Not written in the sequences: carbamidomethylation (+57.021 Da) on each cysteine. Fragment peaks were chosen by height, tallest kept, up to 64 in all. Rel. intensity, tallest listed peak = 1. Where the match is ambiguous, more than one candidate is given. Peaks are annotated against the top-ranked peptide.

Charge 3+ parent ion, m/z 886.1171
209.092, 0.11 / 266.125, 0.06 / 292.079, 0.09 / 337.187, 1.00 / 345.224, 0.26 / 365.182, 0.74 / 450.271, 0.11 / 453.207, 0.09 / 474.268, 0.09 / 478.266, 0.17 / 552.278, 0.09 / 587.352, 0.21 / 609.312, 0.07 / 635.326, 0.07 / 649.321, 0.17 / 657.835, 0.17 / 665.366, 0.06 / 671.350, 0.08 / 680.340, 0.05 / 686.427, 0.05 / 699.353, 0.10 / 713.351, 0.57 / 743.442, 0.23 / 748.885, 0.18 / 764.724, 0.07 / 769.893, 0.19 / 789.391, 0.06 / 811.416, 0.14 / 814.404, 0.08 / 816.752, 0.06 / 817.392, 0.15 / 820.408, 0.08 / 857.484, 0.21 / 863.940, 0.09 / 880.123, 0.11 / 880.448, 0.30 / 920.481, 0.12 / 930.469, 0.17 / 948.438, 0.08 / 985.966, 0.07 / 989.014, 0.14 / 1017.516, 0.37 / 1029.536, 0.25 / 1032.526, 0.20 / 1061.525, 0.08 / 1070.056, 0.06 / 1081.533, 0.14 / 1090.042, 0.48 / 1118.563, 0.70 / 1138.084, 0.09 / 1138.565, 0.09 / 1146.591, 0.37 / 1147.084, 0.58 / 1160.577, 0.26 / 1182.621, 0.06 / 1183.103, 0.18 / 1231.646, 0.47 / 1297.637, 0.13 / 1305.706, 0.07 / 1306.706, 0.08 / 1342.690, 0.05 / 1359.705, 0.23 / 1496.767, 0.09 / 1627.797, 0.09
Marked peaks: 345.22: y3 | 474.27: y4 | 587.35: y5 | 743.44: y7 | 857.48: y8 | 1017.52: y9 | 1118.56: y10 | 1231.65: y11 | 1359.71: y12 | 1496.77: y13 | 748.89: y13++ | 1627.80: y14 | 814.40: y14++ | 863.94: y15++ | 920.48: y16++ | 989.01: y17++ | 1032.53: y18++ | 1090.04: y19++ | 1146.59: y20++ | 816.75: y22+++ | 209.09: b2 | 365.18: b4 | 478.27: b5 | 817.39: b8 | 930.47: b9 | 1029.54: b10 | 1160.58: b11 | 1297.64: b12 | 649.32: b12++ | 713.35: b13++ | 769.89: b14++ | 985.97: b18++ | 1342.69: y12-NH3 | 671.35: y12-H2O++ | 1081.53: y19-NH3++ | 811.42: b15-H2O++ | 337.19: a4 | 450.27: a5 | 789.39: a8 | 880.45: prec-NH3+++ | 266.13: HQ internal | 453.21: IDSH internal | 1147.08: y20++ M+1
Candidates:
#1 (pyro)-QPGVIDSHLVMHQLTCNGVLEGIR, 99%
Calculated monoisotopic mass: 2655.3261 Da
Precursor error: +1.3 ppm
Bond coverage: 19 of 23
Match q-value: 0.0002
Protein's organism: Psylliodes chrysocephalus
Precursor neutral mass: 2655.329 Da

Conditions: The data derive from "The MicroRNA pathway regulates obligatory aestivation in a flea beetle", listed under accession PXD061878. Origin (species): Psylliodes chrysocephalus. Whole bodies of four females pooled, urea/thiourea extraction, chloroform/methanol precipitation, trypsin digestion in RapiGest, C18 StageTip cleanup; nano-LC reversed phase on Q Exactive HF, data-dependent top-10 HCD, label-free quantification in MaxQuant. Sample conditions: material: whole body, adult females (pool of 4). Digestion of the proteins employed trypsin. Peptide fragmentation: HCD.